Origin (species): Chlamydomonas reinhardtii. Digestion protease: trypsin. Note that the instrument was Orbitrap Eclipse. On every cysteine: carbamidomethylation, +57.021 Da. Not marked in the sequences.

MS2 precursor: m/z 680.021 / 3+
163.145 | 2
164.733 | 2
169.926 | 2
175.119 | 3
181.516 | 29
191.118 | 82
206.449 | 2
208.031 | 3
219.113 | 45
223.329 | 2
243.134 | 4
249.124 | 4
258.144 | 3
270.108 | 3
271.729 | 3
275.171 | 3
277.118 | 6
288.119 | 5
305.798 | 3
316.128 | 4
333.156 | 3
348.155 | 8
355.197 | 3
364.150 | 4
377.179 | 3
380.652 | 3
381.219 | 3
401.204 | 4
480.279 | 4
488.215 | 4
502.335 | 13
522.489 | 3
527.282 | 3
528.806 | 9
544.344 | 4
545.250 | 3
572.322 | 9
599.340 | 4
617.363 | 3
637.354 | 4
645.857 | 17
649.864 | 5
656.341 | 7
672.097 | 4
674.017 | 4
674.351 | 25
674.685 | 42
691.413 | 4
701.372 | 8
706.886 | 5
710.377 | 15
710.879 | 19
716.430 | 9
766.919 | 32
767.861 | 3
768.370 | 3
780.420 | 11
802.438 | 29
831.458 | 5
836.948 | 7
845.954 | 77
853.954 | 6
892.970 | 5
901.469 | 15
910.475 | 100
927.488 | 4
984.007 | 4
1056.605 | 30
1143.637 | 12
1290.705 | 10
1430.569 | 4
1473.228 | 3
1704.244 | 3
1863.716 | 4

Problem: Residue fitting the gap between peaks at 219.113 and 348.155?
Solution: Difference 129.042, in line with glutamate (E) (residue mass 129.043).

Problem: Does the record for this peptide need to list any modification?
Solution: None to report.

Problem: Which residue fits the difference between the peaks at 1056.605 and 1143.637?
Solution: Observed 87.032, residue mass 87.032, matched to serine (S).

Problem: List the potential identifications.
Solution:
* AFESALEFSPKDVDLITR, probability 99%

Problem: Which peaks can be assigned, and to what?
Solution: [(175.119, "y1"), (191.118, "a2"), (219.113, "b2"), (243.134, "int LE"), (249.124, "int FE-CO"), (270.108, "int ESA-H2O"), (277.118, "int FE"), (288.119, "int ESA"), (348.155, "b3"), (364.150, "int FES"), (401.204, "int ESAL"), (480.279, "y8^2+"), (488.215, "b5-H2O"), (502.335, "y4"), (528.806, "y9^2+"), (572.322, "y10^2+"), (617.363, "y5"), (645.857, "y11^2+"), (656.341, "y17^3+"), (674.017, "precursor-H2O^3+"), (674.351, "precursor-NH3^3+"), (674.685, "precursor-NH3^3+ isotope"), (701.372, "y12-H2O^2+"), (710.377, "y12^2+"), (710.879, "y12^2+ isotope"), (716.430, "y6"), (766.919, "y13^2+"), (802.438, "y14^2+"), (831.458, "y7"), (836.948, "y15-H2O^2+"), (845.954, "y15^2+"), (901.469, "y16-H2O^2+"), (910.475, "y16^2+"), (984.007, "y17^2+"), (1056.605, "y9"), (1143.637, "y10"), (1290.705, "y11")]